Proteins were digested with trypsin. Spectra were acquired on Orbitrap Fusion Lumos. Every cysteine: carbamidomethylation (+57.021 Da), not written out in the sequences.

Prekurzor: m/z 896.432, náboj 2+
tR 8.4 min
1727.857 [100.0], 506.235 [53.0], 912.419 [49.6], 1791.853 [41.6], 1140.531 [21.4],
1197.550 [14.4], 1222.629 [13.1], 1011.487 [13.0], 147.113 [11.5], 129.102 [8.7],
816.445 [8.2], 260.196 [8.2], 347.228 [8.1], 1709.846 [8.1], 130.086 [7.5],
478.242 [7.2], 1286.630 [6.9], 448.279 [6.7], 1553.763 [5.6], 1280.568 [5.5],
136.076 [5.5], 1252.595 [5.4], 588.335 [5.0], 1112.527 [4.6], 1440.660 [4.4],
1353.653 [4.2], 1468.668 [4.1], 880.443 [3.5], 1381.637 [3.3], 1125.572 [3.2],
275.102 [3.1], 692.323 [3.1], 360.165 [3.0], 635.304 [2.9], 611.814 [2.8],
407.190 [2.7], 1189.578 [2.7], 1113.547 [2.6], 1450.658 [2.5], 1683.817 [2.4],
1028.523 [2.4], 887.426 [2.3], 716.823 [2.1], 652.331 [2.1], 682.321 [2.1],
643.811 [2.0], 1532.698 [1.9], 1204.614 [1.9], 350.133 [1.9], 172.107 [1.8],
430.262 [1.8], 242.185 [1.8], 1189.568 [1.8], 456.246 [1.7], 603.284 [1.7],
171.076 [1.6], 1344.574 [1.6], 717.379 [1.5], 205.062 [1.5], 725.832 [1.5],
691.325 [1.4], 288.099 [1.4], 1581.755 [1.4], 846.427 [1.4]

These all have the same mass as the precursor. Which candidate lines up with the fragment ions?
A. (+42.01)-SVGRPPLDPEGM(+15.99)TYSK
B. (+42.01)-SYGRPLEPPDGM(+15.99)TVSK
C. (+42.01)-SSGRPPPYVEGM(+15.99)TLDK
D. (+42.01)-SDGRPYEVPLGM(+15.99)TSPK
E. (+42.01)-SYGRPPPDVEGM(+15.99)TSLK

Candidate E.

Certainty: 0.99
Ion assignments: 129.10 y1-H2O | 130.09 y1-NH3 | 136.08 imm. Y | 147.11 y1 | 205.06 internal GM(+15.99) | 242.19 y2-H2O | 260.20 y2 | 275.10 b2-H2O | 347.23 y3 | 350.13 b3 | 407.19 internal PPPD | 430.26 y4-H2O | 448.28 y4 | 478.24 a4 | 506.24 b4 | 588.34 y6-CH4SO | 603.28 b5 | 611.81 y12-CH4SO++ | 635.30 y6-NH3 | 643.81 y12++ | 652.33 y6 | 717.38 y7-CH4SO | 816.45 y8-CH4SO | 880.44 y8 | 887.43 precursor-H2O++ | 912.42 b8 | 1011.49 b9 | 1028.52 y10-CH4SO | 1125.57 y11-CH4SO | 1140.53 b10 | 1189.58 y11 | 1197.55 b11 | 1222.63 y12-CH4SO | 1286.63 y12 | 1344.57 b12 | 1381.64 b13-CH4SO | 1468.67 b14-CH4SO | 1581.76 b15-CH4SO | 1791.85 precursor